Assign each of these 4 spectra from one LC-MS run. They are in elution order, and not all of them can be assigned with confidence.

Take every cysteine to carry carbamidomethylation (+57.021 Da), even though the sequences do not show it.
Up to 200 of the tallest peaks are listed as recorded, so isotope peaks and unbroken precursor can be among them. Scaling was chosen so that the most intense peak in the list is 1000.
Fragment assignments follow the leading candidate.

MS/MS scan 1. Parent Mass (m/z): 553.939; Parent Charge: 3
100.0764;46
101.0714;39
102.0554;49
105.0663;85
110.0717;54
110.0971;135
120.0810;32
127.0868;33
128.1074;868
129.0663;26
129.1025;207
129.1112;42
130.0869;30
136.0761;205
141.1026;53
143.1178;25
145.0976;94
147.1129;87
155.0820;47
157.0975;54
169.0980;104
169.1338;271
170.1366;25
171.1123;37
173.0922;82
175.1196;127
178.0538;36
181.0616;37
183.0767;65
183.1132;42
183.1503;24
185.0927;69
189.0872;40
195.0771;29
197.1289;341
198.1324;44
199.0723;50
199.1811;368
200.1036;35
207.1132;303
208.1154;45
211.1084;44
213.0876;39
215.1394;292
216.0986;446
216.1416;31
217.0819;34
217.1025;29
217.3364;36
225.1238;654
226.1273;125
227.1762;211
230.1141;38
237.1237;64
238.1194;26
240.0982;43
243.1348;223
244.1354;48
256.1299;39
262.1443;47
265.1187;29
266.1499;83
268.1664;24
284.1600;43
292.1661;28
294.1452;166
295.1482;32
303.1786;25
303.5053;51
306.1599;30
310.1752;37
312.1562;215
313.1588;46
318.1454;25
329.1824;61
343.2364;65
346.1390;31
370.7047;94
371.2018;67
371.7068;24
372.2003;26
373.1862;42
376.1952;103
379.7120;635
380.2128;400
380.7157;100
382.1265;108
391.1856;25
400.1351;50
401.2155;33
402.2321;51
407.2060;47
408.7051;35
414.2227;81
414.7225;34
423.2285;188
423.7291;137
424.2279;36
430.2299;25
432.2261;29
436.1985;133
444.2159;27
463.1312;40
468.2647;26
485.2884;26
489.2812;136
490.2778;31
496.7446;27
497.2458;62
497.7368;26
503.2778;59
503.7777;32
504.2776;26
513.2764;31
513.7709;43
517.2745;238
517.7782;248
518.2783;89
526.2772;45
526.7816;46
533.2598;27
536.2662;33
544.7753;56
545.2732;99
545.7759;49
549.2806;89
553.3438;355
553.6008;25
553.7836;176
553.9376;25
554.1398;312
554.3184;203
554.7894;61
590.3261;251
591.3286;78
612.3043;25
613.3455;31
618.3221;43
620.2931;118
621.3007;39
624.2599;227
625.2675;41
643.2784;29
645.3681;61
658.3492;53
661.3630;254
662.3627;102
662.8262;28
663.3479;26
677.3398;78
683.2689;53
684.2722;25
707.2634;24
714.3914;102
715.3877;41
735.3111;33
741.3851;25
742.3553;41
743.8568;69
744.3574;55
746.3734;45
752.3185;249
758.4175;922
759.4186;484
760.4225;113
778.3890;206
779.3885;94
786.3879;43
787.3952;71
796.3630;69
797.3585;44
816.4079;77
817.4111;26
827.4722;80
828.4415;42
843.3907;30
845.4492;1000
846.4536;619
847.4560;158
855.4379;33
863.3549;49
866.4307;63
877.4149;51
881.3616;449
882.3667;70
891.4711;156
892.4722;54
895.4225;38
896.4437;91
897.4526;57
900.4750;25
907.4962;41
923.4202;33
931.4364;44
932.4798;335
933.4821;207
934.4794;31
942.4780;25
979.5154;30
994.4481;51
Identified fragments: 147.1129 is y1 | 391.1856 is y3 | 620.2931 is y5 | 816.4079 is y7 | 408.7051 is y7^2+ | 931.4364 is y8 | 743.8568 is y12^2+ | 173.0922 is b2 | 843.3907 is b7 | 129.1025 is y1-H2O | 130.0869 is y1-NH3 | 155.0820 is b2-H2O | 318.1454 is b3-H2O | 923.4202 is b8-NH3 | 145.0976 is a2 | 553.6008 is precursor^3+ | 101.0714 is Q immonium | 102.0554 is E immonium | 136.0761 is Y immonium | 553.9376 is precursor^3+ M+1 | 621.3007 is y5 M+1 | 744.3574 is y12^2+ M+1 | 817.4111 is y7 M+1
Assignment: ATYTYKDPVTQEDK as its M+1 isotope
Estimated confidence: 0.65
Could also be: something else (confidence 0.35)
Neutral mass: 1658.795 Da (M+1 peak)

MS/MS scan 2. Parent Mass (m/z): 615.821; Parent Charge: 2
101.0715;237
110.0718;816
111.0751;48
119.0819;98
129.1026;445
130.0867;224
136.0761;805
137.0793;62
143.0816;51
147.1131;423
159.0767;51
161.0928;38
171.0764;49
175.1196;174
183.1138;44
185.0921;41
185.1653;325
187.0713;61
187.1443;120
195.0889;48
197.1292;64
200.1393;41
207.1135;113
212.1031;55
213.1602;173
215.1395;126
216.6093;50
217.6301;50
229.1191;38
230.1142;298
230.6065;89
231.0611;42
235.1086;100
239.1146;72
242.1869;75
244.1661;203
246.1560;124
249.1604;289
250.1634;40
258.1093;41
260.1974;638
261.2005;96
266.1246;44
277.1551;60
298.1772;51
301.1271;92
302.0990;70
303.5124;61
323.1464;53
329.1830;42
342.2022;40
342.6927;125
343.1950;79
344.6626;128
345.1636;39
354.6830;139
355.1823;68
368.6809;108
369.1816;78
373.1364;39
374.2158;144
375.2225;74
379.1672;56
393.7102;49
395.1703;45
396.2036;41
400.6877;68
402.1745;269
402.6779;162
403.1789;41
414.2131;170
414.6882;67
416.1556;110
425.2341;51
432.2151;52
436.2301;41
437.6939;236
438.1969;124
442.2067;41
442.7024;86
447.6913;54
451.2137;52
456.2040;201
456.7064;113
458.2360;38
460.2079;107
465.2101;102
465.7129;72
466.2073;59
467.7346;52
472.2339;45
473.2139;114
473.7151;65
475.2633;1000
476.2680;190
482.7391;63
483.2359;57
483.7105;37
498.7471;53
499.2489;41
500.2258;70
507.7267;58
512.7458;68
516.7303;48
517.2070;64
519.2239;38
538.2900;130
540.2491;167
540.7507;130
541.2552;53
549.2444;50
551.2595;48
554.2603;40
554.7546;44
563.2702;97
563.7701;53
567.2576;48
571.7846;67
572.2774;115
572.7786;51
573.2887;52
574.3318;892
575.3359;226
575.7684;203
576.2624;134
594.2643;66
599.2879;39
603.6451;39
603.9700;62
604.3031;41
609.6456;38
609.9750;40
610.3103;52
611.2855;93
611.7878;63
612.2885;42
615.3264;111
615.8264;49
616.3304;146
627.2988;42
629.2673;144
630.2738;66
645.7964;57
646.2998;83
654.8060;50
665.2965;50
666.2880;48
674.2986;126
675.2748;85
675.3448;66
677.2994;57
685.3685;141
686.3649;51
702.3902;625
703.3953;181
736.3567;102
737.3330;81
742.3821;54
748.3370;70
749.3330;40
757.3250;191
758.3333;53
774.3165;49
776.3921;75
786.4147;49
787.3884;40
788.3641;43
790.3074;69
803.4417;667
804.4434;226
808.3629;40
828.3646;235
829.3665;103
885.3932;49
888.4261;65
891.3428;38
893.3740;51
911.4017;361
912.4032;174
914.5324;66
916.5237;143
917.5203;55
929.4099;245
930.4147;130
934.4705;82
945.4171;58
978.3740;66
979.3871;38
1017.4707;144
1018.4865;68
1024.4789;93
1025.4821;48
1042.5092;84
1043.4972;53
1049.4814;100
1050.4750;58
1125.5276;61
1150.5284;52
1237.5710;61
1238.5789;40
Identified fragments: 147.1131 is y1 | 244.1661 is y2 | 674.2986 is y6 | 787.3884 is y7 | 888.4261 is y8 | 1017.4707 is y9 | 213.1602 is b2 | 342.2022 is b3 | 129.1026 is y1-H2O | 130.0867 is y1-NH3 | 425.2341 is b4-H2O | 185.1653 is a2
Assignment: IVETIGEEDPK as its M+1 isotope
Estimated confidence: 0.65
Could also be: something else (confidence 0.35)
Neutral mass: 1229.627 Da (M+1 peak)

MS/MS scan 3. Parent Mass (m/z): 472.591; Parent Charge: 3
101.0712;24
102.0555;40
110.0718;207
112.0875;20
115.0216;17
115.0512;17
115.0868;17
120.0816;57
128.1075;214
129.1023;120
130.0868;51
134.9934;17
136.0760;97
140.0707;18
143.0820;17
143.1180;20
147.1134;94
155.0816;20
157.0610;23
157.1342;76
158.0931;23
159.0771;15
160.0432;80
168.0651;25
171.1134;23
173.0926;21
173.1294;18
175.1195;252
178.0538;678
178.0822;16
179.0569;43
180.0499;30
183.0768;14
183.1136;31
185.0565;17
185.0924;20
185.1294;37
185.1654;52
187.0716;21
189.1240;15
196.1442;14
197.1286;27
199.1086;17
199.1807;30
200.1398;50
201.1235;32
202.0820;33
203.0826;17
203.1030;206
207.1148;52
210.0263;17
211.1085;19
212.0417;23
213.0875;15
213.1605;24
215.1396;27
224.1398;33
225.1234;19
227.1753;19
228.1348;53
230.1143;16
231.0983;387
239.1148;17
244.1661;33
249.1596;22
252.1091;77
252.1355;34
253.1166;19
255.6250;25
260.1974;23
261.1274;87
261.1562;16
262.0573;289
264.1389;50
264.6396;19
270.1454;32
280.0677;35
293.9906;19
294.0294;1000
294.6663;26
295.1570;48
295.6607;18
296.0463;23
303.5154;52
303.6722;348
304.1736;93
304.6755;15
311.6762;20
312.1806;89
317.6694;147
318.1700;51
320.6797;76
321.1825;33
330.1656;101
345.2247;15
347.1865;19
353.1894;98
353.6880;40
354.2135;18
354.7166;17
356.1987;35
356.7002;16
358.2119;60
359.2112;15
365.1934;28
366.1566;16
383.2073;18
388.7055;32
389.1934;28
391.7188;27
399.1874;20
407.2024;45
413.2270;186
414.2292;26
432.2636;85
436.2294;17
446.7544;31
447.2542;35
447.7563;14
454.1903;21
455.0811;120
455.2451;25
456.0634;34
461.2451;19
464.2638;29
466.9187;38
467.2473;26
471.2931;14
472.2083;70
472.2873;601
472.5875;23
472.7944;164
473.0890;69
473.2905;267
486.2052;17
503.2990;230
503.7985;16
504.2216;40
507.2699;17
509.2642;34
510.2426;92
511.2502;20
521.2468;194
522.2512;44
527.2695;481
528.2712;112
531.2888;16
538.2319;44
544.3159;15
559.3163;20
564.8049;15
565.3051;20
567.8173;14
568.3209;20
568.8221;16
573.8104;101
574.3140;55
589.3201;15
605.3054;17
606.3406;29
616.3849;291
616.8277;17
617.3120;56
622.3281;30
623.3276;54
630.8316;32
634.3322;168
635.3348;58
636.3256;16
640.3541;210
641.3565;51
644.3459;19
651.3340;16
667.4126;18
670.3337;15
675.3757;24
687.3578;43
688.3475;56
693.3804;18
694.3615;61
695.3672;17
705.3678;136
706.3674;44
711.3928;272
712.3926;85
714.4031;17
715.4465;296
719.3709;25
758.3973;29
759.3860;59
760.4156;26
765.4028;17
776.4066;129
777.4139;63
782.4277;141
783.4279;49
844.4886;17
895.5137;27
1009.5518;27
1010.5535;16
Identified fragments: 175.1195 is y1 | 312.1806 is y2 | 413.2270 is y3 | 207.1148 is y3^2+ | 527.2695 is y4 | 264.1389 is y4^2+ | 640.3541 is y5 | 320.6797 is y5^2+ | 711.3928 is y6 | 356.1987 is y6^2+ | 782.4277 is y7 | 391.7188 is y7^2+ | 895.5137 is y8 | 1009.5518 is y9 | 573.8104 is y10^2+ | 630.8316 is y11^2+ | 270.1454 is b2 | 407.2024 is b3 | 521.2468 is b4 | 261.1274 is b4^2+ | 634.3322 is b5 | 317.6694 is b5^2+ | 705.3678 is b6 | 353.1894 is b6^2+ | 776.4066 is b7 | 388.7055 is b7^2+ | 158.0931 is y1-NH3 | 509.2642 is y4-H2O | 510.2426 is y4-NH3 | 255.6250 is y4-NH3^2+ | 623.3276 is y5-NH3 | 311.6762 is y5-H2O^2+ | 693.3804 is y6-H2O | 694.3615 is y6-NH3 | 765.4028 is y7-NH3 | 383.2073 is y7-NH3^2+ | 564.8049 is y10-H2O^2+ | 252.1355 is b2-H2O | 253.1166 is b2-NH3 | 389.1934 is b3-H2O | 504.2216 is b4-NH3 | 617.3120 is b5-NH3 | 687.3578 is b6-H2O | 688.3475 is b6-NH3 | 758.3973 is b7-H2O | 759.3860 is b7-NH3 | 128.1075 is a1 | 606.3406 is a5 | 466.9187 is precursor-NH3^3+ | 472.5875 is precursor^3+ | 115.0868 is int AA-CO | 143.0820 is int AA | 157.1342 is int IA-CO | 185.1294 is int IA | 200.1398 is int NI-CO | 228.1348 is int NI | 239.1148 is int TH | 252.1091 is int NH | 365.1934 is int HNI | 436.2294 is int HNIA | 110.0718 is H immonium | 112.0875 is R-NH3 immonium | 264.6396 is y4^2+ M+1 | 318.1700 is b5^2+ M+1 | 321.1825 is y5^2+ M+1 | 353.6880 is b6^2+ M+1 | 356.7002 is y6^2+ M+1 | 414.2292 is y3 M+1 | 511.2502 is y4-NH3 M+1 | 522.2512 is b4 M+1 | 528.2712 is y4 M+1 | 565.3051 is y10-H2O^2+ M+1 | 574.3140 is y10^2+ M+1 | 635.3348 is b5 M+1 | 641.3565 is y5 M+1 | 695.3672 is y6-NH3 M+1 | 706.3674 is b6 M+1 | 712.3926 is y6 M+1 | 777.4139 is b7 M+1 | 783.4279 is y7 M+1 | 1010.5535 is y9 M+1
Assignment: [Acetyl]-INHNIAALNTHR
Estimated confidence: 0.85
Could also be: something else (confidence 0.15)
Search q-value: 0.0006
Neutral mass: 1414.751 Da
Order not fixed by the main ion series: none

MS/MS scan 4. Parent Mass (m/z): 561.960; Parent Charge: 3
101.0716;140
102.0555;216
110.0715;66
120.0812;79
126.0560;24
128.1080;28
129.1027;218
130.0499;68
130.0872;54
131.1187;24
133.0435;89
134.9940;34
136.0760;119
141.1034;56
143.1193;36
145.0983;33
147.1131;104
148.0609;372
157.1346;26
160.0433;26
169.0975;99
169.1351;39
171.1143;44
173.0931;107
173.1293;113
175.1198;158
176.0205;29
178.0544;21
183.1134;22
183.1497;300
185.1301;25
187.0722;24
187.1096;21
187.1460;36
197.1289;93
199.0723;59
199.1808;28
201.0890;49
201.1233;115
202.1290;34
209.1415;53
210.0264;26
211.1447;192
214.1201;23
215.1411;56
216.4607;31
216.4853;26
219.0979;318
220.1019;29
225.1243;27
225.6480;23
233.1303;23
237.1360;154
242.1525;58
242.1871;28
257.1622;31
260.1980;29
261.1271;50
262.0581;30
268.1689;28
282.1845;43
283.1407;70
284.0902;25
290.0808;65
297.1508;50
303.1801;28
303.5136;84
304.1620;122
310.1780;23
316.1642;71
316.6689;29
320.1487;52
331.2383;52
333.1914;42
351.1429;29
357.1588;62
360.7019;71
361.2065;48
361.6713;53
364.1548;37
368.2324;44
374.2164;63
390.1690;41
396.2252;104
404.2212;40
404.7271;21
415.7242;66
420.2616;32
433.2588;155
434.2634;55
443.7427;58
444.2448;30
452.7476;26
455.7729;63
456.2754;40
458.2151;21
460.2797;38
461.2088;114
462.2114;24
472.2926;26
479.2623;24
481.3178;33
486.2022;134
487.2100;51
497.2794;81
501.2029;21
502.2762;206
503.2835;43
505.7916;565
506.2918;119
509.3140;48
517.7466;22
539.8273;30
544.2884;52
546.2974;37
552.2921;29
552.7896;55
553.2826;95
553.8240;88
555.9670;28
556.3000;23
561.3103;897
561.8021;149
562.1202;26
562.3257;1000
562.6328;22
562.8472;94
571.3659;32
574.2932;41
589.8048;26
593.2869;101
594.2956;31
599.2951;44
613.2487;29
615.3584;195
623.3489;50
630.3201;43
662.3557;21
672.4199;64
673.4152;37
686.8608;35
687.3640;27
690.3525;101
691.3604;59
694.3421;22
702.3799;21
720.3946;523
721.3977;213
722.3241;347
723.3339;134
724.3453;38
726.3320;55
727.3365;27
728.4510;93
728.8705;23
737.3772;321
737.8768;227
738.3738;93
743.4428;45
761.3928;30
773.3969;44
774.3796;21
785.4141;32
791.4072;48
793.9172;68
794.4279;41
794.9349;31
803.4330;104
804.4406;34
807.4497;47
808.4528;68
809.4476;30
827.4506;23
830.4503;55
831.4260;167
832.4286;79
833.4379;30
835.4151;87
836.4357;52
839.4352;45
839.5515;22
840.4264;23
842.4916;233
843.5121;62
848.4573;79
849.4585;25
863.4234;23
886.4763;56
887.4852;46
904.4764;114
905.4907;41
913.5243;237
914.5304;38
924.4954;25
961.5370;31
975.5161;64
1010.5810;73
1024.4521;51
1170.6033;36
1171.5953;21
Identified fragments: 147.1131 is y1 | 260.1980 is y2 | 331.2383 is y3 | 460.2797 is y4 | 623.3489 is y5 | 720.3946 is y6 | 360.7019 is y6^2+ | 848.4573 is y7 | 961.5370 is y8 | 773.3969 is y13^2+ | 237.1360 is b2 | 433.2588 is b4 | 593.2869 is b5 | 297.1508 is b5^2+ | 722.3241 is b6 | 361.6713 is b6^2+ | 835.4151 is b7 | 129.1027 is y1-H2O | 130.0872 is y1-NH3 | 242.1871 is y2-H2O | 702.3799 is y6-H2O | 830.4503 is y7-H2O | 831.4260 is y7-NH3 | 415.7242 is y7-H2O^2+ | 209.1415 is a2 | 694.3421 is a6 | 357.1588 is int PVC | 364.1548 is int YEA | 390.1690 is int PYE | 461.2088 is int PYEA | 486.2022 is int PVCE | 574.2932 is int PYEAL | 101.0716 is Q immonium | 102.0555 is E immonium | 110.0715 is H immonium | 133.0435 is C(cam) immonium | 136.0760 is Y immonium | 361.2065 is y6^2+ M+1 | 434.2634 is b4 M+1 | 462.2114 is int PYEA M+1 | 487.2100 is int PVCE M+1 | 594.2956 is b5 M+1 | 721.3977 is y6 M+1 | 723.3339 is b6 M+1 | 832.4286 is y7-NH3 M+1 | 833.4379 is y7-NH3 M+2 | 849.4585 is y7 M+1
Assignment: HVPVCEIQPYEALK as its M+1 isotope
Estimated confidence: 0.99
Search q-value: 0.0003
Neutral mass: 1682.858 Da (M+1 peak)
Order not fixed by the main ion series: P3-V4

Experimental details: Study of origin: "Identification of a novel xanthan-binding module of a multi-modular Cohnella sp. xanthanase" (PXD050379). The material is from Cohnella sp. Recorded for this sample: strain: 56 VKM B-36720; genome: JAZDQE000000000; material: culture supernatant (secretome); extract: in-gel tryptic digest. Cleavage enzyme: trypsin. Acquisition details: instrument Q Exactive HF, fragmentation HCD.